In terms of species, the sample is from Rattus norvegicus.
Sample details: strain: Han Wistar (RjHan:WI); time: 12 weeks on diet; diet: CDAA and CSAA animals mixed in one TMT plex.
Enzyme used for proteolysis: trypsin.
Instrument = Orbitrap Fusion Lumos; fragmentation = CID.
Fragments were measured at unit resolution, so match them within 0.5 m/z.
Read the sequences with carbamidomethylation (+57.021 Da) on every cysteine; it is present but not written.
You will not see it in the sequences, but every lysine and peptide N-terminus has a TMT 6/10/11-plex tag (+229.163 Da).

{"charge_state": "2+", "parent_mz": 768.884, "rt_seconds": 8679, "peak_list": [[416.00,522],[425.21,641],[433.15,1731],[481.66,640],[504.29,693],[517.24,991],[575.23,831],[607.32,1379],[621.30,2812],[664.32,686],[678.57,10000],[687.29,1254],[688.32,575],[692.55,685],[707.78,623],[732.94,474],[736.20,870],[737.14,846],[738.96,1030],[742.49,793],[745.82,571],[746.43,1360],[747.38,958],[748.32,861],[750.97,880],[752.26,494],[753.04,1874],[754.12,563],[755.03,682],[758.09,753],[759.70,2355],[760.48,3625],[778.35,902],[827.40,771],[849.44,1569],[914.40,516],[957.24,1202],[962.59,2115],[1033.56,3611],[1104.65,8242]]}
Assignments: 433.15: y3, 504.29: y4, 575.23: y5, 778.35: b5, 849.44: b6, 962.59: b7, 1033.56: b8, 1104.65: b9, 678.57: b11^2, 742.49: y7-NH3, 621.30: a4 or b10^2, 759.70: p-H2O^2
Shortlist: {"SNFAEALAAHNY": "very high"}
Mods: only the fixed ones
Intensity explained: 58%
Bond coverage: 6 of 11
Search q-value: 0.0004
Protein match: Protein disulfide-isomerase (P4hb, P04785)
Protein positions: 34-45
Organism: Rattus norvegicus
Cleavage: one end was not made by the enzyme
Order taken from the database: S1-E5, H10-N11